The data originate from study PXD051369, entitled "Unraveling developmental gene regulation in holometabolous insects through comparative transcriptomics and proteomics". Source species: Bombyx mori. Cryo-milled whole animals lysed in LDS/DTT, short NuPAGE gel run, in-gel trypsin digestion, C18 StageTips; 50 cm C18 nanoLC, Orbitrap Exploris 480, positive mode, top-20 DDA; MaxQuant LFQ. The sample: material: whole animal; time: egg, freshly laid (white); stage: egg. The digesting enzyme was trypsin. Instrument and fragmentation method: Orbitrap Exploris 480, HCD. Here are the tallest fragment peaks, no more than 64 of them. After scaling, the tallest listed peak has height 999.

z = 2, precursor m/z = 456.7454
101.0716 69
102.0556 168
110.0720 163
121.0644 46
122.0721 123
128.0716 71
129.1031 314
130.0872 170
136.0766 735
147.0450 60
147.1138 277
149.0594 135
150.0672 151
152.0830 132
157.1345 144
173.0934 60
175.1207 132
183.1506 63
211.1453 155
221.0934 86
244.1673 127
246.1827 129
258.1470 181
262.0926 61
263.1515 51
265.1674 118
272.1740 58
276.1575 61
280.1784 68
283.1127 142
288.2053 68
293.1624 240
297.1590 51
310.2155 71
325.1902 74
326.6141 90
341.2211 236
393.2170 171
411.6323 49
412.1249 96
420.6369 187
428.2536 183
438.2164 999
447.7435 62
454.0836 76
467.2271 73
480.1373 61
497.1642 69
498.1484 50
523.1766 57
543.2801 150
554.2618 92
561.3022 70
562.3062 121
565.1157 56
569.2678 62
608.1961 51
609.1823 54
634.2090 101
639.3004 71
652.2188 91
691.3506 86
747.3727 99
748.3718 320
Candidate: QGAIDSPPK
ID confidence: 99%
Also possible: n/a
Modifications: none; Molecular formula: C39H65N11O14; Theoretical neutral mass: 911.4712 Da; Matched intensity: 24%; Bond coverage: 5 of 8; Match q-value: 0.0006; Protein's organism: Bombyx mori; Precursor neutral mass: 911.476 Da
What each peak is:
* 748.3718 = b8-H2O
* 129.1031 = y1-H2O
* 147.1138 = y1
* 341.2211 = y3
* 428.2536 = y4
* 130.0872 = y1-NH3
* 543.2801 = y5
* 244.1673 = y2
* 554.2618 = b6-H2O
* 467.2271 = b5-H2O
* 101.0716 = a1
* 447.7435 = precursor-H2O^2